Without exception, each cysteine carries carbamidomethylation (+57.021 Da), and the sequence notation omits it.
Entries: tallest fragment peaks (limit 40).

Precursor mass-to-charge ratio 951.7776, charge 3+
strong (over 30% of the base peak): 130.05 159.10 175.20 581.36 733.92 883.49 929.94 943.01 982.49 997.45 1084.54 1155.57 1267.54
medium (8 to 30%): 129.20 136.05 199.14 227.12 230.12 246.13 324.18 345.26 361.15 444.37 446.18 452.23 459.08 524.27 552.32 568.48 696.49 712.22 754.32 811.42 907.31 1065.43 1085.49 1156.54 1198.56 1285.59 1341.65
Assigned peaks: y1 +R 175.20, y2 +A 246.13, y3 +V 345.26, y4 +V 444.37, y5 +H 581.36, y6 +D 696.49, y7 +D 811.42, y9 +GE 997.45, y10 +S 1084.54, y11 +A 1155.57, y12 +W 1341.65, b2 +LL 227.12, b5 +STH 552.32, b7 +SD 754.32, b8 +E 883.49, b9 +V 982.49, b11 +TD 1198.56, b12 +S 1285.59, b12-18 1267.54, a2 199.14, W immonium 159.10, y10 iso1 1085.49, y11 iso1 1156.54
Interpretation: LLSTHSDEVTDSINWASGEDDHVVAR (firm, 99%)
Modifications: none | Elemental formula: C120H185N35O46 | Precursor mass error: -3.6 ppm | Cleavages seen: 18 of 25 | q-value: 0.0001 | Protein match: Peroxisomal membrane protein PEX13 (PEX13, Q92968) | Neutral mass: 2852.311 Da | Residues whose order the peaks leave open: S3-H5, S6-D7, T10-D11, I13-N14, G18-E19

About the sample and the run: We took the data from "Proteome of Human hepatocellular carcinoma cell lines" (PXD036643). The sample material stems from Homo sapiens. The digestion used trypsin. Acquired on Q Exactive HF with HCD. Fragments were measured at unit resolution, so match them within 0.5 m/z.